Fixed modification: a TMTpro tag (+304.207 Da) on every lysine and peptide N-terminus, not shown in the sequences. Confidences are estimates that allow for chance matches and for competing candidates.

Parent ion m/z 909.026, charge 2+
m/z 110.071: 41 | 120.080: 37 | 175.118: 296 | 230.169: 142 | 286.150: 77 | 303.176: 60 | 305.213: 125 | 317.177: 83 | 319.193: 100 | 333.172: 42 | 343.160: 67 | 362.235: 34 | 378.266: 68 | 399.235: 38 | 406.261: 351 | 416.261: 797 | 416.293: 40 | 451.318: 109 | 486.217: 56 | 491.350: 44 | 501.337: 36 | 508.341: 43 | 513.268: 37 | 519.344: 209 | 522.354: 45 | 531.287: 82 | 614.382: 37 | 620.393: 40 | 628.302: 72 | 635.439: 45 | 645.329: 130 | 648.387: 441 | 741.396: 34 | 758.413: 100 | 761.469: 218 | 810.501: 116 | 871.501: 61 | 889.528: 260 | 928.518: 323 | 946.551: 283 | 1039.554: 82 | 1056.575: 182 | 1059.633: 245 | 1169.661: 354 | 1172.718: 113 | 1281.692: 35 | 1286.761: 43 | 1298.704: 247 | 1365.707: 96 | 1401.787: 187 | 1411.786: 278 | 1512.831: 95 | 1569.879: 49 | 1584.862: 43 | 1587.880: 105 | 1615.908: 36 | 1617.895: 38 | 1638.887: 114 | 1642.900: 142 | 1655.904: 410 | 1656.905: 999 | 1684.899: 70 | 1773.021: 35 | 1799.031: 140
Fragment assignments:
  175.118 y1 +R
  303.176 y2 +Q
  416.261 y3 +L
  531.287 y4 +D
  645.329 y5 +N
  758.413 y6 +I
  871.501 y7 +L
  928.518 y8 +G
  1056.575 y9 +Q
  1169.661 y10 +L
  1298.704 y11 +E
  1411.786 y12 +L
  406.261 b1 +T
  519.344 b2 +L
  648.387 b3 +E
  761.469 b4 +L
  889.528 b5 +Q
  946.551 b6 +G
  1059.633 b7 +L
  1172.718 b8 +I
  1286.761 b9 +N
  1401.787 b10 +D
  286.150 y2-NH3
  399.235 y3-NH3
  628.302 y5-NH3
  1039.554 y9-NH3
  501.337 b2-H2O
  378.266 a1
  491.350 a2
  620.393 a3
  343.160 internal IND
  305.213 whole tag
Top hit: TLELQGLINDLQR (secure, 99%)
Matched intensity: 63%
Bonds covered: 12 of 12
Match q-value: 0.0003
Taxon: Mus musculus
Observed mass: 1816.037 Da
Stretches of unproven order: none

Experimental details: Sample from Mus musculus. Recorded for this sample: strain: C57BL/6J; genotype: wild type; mixed in run: ages 6, 15, 24 and 30 months. Proteins were proteolysed with trypsin. These spectra were measured on Orbitrap Fusion Lumos.